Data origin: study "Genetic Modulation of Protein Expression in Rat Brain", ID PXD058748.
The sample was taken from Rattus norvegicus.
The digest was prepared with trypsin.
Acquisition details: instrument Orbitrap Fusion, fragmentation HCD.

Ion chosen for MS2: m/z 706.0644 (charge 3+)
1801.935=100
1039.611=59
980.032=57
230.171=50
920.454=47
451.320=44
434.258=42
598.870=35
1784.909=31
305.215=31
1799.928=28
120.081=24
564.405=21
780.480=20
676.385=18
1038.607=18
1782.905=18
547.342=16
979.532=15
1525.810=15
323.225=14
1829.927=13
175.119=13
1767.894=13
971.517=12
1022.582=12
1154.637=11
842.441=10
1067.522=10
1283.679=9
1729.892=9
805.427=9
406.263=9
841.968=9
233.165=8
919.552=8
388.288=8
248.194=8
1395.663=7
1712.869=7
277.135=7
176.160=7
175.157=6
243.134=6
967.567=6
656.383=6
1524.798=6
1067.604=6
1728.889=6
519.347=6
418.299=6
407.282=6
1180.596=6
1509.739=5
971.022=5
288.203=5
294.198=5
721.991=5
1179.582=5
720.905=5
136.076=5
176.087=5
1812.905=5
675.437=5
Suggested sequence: (+304.21)-ELEEDFIRSELK(+304.21)
ID confidence: confident, 99%
Mods: a TMTpro tag on the N-terminus and a TMTpro tag on K12
Molecular formula: C82[13C]14H156N18[15N]4O30
Explained intensity: 36%
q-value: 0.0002
Source protein: Coactosin-like protein (Cotl1, B0BNA5)
Position in protein: 119-130
Species: Rattus norvegicus
Order not fixed by the main ion series: I7-R8, S9-E10
Annotated peaks:
451.320	y1
564.405	y2
780.480	y4
598.870	y7++
656.383	y8++
720.905	y9++
841.968	y11++
434.258	b1
547.342	b2
676.385	b3
805.427	b4
920.454	b5
1067.522	b6
675.437	y3-H2O
919.552	y5-NH3
406.263	a1
519.347	a2
120.081	immonium F
305.215	cleaved tag